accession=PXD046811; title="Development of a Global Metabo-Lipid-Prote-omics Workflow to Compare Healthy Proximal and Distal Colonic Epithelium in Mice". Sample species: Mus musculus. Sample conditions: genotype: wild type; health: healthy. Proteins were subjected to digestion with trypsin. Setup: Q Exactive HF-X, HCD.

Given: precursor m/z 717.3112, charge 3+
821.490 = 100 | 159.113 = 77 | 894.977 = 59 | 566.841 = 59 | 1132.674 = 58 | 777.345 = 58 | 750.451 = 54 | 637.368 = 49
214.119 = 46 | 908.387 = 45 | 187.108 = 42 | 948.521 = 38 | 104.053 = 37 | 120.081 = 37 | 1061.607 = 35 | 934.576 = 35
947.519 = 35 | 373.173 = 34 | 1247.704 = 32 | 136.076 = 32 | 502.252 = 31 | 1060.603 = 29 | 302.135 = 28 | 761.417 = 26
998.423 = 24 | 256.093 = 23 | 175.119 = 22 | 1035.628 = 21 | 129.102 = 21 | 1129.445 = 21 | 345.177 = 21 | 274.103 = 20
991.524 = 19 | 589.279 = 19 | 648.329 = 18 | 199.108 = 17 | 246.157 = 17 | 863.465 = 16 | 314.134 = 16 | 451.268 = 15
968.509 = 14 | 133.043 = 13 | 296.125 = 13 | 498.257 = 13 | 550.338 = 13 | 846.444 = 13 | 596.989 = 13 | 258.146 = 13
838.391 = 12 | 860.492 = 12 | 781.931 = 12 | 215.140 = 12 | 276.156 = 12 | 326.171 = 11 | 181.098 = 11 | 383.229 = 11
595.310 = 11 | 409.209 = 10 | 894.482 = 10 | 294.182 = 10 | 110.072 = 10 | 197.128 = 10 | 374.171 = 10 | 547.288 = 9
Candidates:
1. NYHIFYC(cam)MLMGMSPEEK - very high, 98%
PTMs: carbamidomethylation on C7
Formula: C95H140N22O27S4
Precursor error: -1.1 ppm
Source protein: Unconventional myosin-VIIb (Myo7b, Q99MZ6)
Protein positions: 251-267
Protein's organism: Mus musculus
Precursor neutral mass: 2148.912 Da
Stretches of unproven order: N1-Y6, M8-L9, G11-M12, P14-E15, E16-K17
Peak annotations: {"imm M": 104.053, "imm H": 110.072, "imm F": 120.081, "y1-H2O": 129.102, "imm C(cam)": 133.043, "imm Y": 136.076, "y2-H2O": 258.146, "y2": 276.156, "internal SPE-H2O": 296.125, "internal SPE": 314.134, "y4": 502.252, "y5": 589.279, "y7": 777.345, "b6": 838.391, "y8": 908.387, "b7": 998.423}
Further peaks fit a co-eluting peptide: DTGVISVLTSGLDR, 2+, precursor 716.89. Ions: y1 175.119, b3 274.103, b4 373.173, y5 547.288, y6 648.329, y7 761.417, y9 947.519, y10 1060.603